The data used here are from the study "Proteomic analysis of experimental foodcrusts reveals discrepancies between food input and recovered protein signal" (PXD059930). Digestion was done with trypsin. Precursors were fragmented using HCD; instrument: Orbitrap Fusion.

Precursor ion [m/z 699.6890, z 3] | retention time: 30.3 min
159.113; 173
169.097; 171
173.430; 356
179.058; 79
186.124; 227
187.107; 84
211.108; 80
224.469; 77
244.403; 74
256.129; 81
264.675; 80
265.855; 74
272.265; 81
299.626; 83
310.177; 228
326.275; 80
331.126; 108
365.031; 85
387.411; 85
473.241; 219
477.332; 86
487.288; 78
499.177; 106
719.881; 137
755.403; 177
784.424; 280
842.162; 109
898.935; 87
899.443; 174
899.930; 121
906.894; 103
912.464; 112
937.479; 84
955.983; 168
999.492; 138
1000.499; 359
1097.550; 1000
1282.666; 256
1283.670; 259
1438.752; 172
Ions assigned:
m/z 159.113: a2
m/z 169.097: b2-H2O
m/z 186.124: int. GK
m/z 187.107: b2
m/z 256.129: b3-H2O
m/z 310.177: y2
m/z 331.126: int. SEN
m/z 473.241: y3
m/z 719.881: y13(2+)
m/z 755.403: y14(2+)
m/z 784.424: y6
m/z 912.464: y17(2+)
m/z 955.983: y18(2+)
m/z 999.492: y19(2+)
m/z 1000.499: b11
m/z 1097.550: b12
m/z 1282.666: y11
m/z 1283.670: y11+i
m/z 1438.752: y13
Suggested sequence: VSSENAAGVGKPSEPTIYYK
Reliability: confident, 99%
Modifications: none | Elemental formula: C93H145N23O32 | Share of listed intensity explained: 67% | Bond coverage: 11 of 19 | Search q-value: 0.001 | Order taken from the database: E4-A6, G8-V9, G10-K11, S13-E14, P15-I17, Y19-K20